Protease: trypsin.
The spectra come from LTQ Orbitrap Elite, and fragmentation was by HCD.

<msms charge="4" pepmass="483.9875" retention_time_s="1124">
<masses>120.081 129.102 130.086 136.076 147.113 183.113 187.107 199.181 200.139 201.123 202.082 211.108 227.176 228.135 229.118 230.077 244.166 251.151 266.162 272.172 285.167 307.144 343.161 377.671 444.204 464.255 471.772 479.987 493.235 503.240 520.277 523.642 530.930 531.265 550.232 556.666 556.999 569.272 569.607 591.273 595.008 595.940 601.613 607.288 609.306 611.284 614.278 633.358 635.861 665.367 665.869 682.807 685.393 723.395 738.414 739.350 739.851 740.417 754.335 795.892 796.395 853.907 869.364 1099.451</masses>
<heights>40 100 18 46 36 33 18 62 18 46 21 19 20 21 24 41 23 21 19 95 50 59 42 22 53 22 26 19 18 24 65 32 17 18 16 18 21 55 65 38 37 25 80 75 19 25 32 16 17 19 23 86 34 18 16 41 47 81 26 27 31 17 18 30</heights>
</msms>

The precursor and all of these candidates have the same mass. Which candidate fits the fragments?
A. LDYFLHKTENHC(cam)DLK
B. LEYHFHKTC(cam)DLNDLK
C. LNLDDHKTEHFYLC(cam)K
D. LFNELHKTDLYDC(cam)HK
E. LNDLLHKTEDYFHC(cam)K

E fits best. Compare the matched b and y ions: 3 for A, 2 for B, 7 for C, 3 for D and 19 for E.

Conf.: 0.99
Fragment matches: 120.081: imm. F, 129.102: y1-H2O, 130.086: y1-NH3, 136.076: imm. Y, 147.113: y1, 200.139: a2, 211.108: b2-NH3, 228.135: b2, 307.144: y2, 343.161: b3, 377.671: y5^2+, 444.204: y3, 493.235: y11^3+, 530.930: y12^3+, 531.265: y12^3+ iso1, 550.232: y8^2+, 569.272: y13^3+, 569.607: y13^3+ iso1, 591.273: y4, 607.288: y14^3+, 614.278: y9^2+, 682.807: y10^2+, 739.350: y11^2+, 739.851: y11^2+ iso1, 754.335: y5, 795.892: y12^2+, 796.395: y12^2+ iso1, 869.364: y6, 1099.451: y8